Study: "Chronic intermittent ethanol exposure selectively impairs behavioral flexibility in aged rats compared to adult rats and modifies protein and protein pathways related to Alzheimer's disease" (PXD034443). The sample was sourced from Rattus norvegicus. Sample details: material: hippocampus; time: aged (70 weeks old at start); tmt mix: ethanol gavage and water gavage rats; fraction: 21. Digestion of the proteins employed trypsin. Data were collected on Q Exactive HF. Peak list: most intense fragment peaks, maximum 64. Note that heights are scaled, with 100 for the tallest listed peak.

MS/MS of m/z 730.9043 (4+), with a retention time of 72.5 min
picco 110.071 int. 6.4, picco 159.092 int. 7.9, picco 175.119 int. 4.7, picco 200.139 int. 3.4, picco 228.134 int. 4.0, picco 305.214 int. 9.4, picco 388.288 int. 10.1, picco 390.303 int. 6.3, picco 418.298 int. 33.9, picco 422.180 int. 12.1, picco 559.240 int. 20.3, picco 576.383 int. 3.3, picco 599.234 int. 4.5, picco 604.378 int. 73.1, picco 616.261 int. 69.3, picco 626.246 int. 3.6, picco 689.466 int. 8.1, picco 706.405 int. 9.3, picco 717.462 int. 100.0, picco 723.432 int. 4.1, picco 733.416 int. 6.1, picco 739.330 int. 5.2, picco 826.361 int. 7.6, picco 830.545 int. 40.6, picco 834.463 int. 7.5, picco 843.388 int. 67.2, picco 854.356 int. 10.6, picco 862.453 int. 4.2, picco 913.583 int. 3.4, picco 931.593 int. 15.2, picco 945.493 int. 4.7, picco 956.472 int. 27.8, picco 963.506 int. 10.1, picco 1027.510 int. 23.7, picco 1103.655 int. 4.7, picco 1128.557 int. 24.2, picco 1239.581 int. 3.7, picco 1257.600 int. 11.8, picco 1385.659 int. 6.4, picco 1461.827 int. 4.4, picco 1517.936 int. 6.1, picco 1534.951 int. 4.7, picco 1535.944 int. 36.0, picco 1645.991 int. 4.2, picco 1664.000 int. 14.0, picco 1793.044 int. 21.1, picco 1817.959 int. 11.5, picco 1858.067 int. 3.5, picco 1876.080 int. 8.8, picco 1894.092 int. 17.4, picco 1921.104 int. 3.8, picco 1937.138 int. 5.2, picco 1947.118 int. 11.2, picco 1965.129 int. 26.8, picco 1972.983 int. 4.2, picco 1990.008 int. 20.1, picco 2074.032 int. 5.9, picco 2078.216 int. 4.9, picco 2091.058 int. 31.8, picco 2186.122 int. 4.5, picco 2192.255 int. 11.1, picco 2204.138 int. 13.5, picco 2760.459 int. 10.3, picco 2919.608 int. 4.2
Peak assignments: 717.462 -> b3+; 604.378 -> b2+; 616.261 -> y5+; 843.388 -> y7+; 830.545 -> b4+; 1535.944 -> b8+; 418.298 -> b1+; 2091.058 -> y16+; 956.472 -> y8+; 1965.129 -> b12+; 1128.557 -> y10+; 1027.510 -> y9+; 1793.044 -> b10+; 559.240 -> y4+; 1990.008 -> y15+; 1894.092 -> b11+; 931.593 -> b5+; 1664.000 -> b9+; 2204.138 -> y17+; 422.180 -> y3+; 1257.600 -> y11+; 1817.959 -> y13+; 1947.118 -> b12-H2O+; 2192.255 -> b14+; 305.214 -> cleaved tag; 706.405 -> internal-TGDK(tmtpro); 1876.080 -> b11-H2O+; 689.466 -> a3+; 159.092 -> Imm-W; 826.361 -> y7-NH3+; 1385.659 -> y12+; 110.071 -> Imm-H; 390.303 -> a1+; 733.416 -> internal-GDK(tmtpro)Q; 1517.936 -> b8-H2O+; 2074.032 -> y16-NH3+; 1937.138 -> a12+; 2078.216 -> b13+; 175.119 -> y1+; 599.234 -> y5-NH3+; 2186.122 -> y17-H2O+; 1645.991 -> b9-H2O+; 1972.983 -> y15-NH3+; 228.134 -> internal-IN; 1239.581 -> y11-H2O+; 913.583 -> b5-H2O+; 200.139 -> internal-IN-CO; 576.383 -> a2+
Ranked matches: {"(tmtpro)-IWILTGDK(tmtpro)QETAINIGHSC(cam)R": "99%"}
Mods: a TMTpro tag on the N-terminus, a TMTpro tag on K8 and carbamidomethylation on C19
Monoisotopic mass: 2919.5886 Da
Intensity explained: 90%
Backbone bonds with an ion: 17 of 19
Protein match: Phospholipid-transporting ATPase (Atp8a1, A6JDA0)
Protein positions: 666-685
Species: Rattus norvegicus
Measured neutral mass: 2919.588 Da